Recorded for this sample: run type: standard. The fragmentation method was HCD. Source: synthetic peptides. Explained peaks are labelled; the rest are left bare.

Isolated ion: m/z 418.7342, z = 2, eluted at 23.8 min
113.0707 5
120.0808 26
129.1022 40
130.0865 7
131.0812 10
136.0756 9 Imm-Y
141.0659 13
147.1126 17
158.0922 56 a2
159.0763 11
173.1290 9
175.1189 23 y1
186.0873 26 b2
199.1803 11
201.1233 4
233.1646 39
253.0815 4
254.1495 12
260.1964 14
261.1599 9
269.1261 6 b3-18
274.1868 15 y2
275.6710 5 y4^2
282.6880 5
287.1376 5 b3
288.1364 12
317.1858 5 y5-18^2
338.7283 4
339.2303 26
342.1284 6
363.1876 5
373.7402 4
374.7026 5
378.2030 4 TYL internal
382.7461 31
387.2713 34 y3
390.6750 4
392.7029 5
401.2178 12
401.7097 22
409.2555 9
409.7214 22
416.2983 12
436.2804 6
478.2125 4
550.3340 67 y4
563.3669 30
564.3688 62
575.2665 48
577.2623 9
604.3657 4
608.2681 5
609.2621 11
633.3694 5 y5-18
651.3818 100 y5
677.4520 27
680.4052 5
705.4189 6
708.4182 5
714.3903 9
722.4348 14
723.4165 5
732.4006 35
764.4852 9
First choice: NATYLVR (0.98)
Mods: none
Chemical formula: C37H61N11O11
Calculated monoisotopic mass: 835.4552 Da
Precursor error: -1.6 ppm
Backbone bonds with an ion: 5 of 6